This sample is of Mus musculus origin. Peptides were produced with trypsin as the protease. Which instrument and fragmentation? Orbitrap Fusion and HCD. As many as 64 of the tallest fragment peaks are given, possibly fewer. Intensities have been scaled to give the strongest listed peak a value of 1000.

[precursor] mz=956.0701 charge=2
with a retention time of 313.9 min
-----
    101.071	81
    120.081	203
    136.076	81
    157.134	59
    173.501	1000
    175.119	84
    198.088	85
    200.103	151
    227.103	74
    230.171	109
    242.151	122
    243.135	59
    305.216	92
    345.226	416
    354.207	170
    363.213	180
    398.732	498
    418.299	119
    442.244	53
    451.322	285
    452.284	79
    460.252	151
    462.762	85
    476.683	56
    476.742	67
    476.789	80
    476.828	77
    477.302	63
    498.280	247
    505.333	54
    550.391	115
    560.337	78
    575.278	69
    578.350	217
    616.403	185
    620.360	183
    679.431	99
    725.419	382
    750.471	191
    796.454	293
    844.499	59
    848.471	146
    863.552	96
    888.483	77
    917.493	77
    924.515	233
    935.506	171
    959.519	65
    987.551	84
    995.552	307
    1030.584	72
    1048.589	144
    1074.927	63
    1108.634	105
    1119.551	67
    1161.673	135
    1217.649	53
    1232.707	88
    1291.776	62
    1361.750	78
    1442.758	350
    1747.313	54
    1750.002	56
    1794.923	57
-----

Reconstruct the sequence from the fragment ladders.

The precursor ion at m/z 956.0701 carries charge 2+, so its neutral mass is 1910.126 Da.

y ladder from the C-terminus, baseline water + proton = 19.018:
y1 451.322: +432.304 = K(+304.21)
y2 550.391: +99.069 = V
y3 679.431: +129.040 = E
y4 750.471: +71.040 = A
y5 863.552: +113.081 = L/I
y(n) 1291.776: +428.224 = a gap, not read here
Mass difference, last y ion to MH+: 619.36 = a gap, not read here

b series, reading in from the N-terminus, initial value a proton (1.007):
b2 505.333: +504.326 = a gap that could be L/I + S, or T + V, after taking off the terminal +304.21
b3 620.360: +115.027 = D
b5 848.471: +228.111 = a gap that could be D + L/I, or E + V, or M + P
b6 935.506: +87.035 = S
b7 1048.589: +113.083 = L/I
b8 1161.673: +113.084 = L/I
b9 1232.707: +71.034 = A
b10 1361.750: +129.043 = E
From the end of the b ladder to the whole peptide (MH+, less water): 531.37 = a gap that could be K(+304.21) + V

Putting the steps together: [504.326 Da]D[228.111 Da]SLLAEVK(tmtpro). This is not a full sequence. L stands for leucine or isoleucine, which have the same mass.

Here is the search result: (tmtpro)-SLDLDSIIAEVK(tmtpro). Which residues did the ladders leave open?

- (tmtpro)-SL: calculated 504.323, observed 504.326
- LD: calculated 228.111, observed 228.111
Peptide mass: 1910.122 Da (calculated).

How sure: firm, 99%
Fragment annotation:
* 451.322 = y1
* 550.391 = y2
* 679.431 = y3
* 750.471 = y4
* 863.552 = y5
* 1291.776 = y9
* 505.333 = b2
* 620.360 = b3
* 848.471 = b5
* 935.506 = b6
* 1048.589 = b7
* 1161.673 = b8
* 1232.707 = b9
* 1361.750 = b10
* 917.493 = b6-H2O
* 1030.584 = b7-H2O
* 305.216 = tag ion